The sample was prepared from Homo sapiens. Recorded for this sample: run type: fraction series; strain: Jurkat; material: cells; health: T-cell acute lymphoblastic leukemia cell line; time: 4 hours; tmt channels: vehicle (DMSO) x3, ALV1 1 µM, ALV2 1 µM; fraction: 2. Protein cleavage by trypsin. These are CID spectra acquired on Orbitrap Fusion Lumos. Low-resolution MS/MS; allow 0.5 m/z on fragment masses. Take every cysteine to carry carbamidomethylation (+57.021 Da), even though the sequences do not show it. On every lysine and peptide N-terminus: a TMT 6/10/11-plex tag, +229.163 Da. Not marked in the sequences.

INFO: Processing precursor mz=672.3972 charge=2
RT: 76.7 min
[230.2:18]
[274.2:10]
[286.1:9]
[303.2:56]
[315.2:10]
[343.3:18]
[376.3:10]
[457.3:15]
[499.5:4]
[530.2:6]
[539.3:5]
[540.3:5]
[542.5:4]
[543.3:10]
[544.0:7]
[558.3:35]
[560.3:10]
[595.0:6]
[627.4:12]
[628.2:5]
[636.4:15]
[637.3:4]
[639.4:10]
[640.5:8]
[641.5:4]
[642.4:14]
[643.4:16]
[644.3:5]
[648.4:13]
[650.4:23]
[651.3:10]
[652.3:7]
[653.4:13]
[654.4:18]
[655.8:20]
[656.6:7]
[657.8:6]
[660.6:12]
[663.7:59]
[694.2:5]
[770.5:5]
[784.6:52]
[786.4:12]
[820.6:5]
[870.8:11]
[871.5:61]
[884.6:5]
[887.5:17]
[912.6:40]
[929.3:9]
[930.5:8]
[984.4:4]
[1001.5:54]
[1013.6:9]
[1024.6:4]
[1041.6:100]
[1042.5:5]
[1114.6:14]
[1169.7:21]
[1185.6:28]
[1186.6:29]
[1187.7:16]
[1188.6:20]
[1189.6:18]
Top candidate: LNTILQEQR, probability 99%
Modified residues: only the fixed ones
Precursor neutral mass: 1342.780 Da
Order taken from the database: none
Assigned peaks: 286.1 = y2-NH3, 303.2 = y2, 315.2 = a1, 343.3 = b1, 457.3 = b2, 530.2 = a3, 540.3 = b3-H2O, 543.3 = y4-NH3, 558.3 = b3, 560.3 = y4, 643.4 = a4, 653.4 = b4-H2O, 654.4 = b4-NH3, 663.7 = parent-H2O++, 784.6 = b5, 786.4 = y6, 884.6 = a6, 887.5 = y7, 912.6 = b6, 984.4 = y8-NH3, 1001.5 = y8, 1013.6 = a7, 1024.6 = b7-NH3, 1041.6 = b7, 1042.5 = b7 isotope, 1169.7 = b8